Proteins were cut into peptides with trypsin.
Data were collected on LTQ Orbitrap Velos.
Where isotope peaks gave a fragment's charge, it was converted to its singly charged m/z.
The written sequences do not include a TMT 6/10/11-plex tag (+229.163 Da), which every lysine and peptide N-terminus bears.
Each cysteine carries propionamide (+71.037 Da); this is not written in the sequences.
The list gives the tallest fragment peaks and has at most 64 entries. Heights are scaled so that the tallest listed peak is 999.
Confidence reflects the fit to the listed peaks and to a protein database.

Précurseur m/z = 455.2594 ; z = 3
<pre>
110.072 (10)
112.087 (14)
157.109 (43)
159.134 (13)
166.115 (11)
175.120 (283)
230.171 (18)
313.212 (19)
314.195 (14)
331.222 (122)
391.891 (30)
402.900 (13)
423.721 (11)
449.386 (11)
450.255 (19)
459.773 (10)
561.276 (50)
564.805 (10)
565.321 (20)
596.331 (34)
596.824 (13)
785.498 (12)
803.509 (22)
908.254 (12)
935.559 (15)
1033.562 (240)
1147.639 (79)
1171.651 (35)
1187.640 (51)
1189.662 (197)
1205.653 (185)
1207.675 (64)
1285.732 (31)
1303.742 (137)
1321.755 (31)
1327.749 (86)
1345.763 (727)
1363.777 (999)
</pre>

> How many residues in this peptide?
7 residues.

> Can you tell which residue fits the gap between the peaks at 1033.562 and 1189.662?
Spacing 156.100 -> arginine (R), residue mass 156.101.

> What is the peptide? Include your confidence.
ESDKDRR - 0.85

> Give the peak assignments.
1363.777	precursor
175.120	y1
1033.562	b5
1189.662	b6
331.222	y2
561.276	b3
157.109	y1-H2O
1171.651	b6-H2O
803.509	y4
313.212	y2-H2O
230.171	whole tag
314.195	y2-NH3
112.087	imm(R-NH3)
785.498	y4-H2O
166.115	y2(2+)
459.773	b4(2+)

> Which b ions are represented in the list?
b3, b4, b5 and b6.

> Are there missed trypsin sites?
The enzyme failed to cut after K4 and R6, giving a count of 2.

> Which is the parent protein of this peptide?
Protein kinase C beta type (Prkcb, P68404), residues 233 to 239.

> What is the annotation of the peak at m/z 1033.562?
The peak at m/z 1033.562 is assigned to b5, which represents the first 5 residues (ESDKD), charge 1+.